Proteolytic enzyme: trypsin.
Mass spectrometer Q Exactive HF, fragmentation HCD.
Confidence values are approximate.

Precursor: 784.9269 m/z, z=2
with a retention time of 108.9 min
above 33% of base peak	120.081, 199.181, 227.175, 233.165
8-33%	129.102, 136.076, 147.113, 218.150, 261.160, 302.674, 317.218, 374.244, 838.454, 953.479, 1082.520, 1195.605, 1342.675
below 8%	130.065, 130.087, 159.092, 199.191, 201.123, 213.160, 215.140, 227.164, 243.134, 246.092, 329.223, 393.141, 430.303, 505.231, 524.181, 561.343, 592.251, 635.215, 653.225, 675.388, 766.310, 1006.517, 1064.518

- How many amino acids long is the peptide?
  A total of 13 residues.

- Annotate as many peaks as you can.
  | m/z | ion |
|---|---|
| 147.113 | y1 +K |
| 218.150 | y2 +A |
| 317.218 | y3 +V |
| 430.303 | y4 +I |
| 561.343 | y5 +M |
| 675.388 | y6 +N |
| 838.454 | y7 +Y |
| 953.479 | y8 +D |
| 1082.520 | y9 +E |
| 1195.605 | y10 +L |
| 1342.675 | y11 +F |
| 227.175 | b2 +II |
| 374.244 | b3 +F |
| 129.102 | y1-H2O |
| 130.087 | y1-NH3 |
| 201.123 | y2-NH3 |
| 1064.518 | y9-H2O |
| 199.181 | a2 |
| 213.160 | internal IV |
| 215.140 | internal LE-CO |
| 233.165 | internal IF-CO |
| 243.134 | internal LE |
| 246.092 | internal NM |
| 261.160 | internal IF |
| 393.141 | internal DYN |
| 505.231 | internal FLED |
| 524.181 | internal DYNM |
| 120.081 | Imm-F |
| 136.076 | Imm-Y |

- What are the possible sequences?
  IIFLEDYNMIVAK - 99%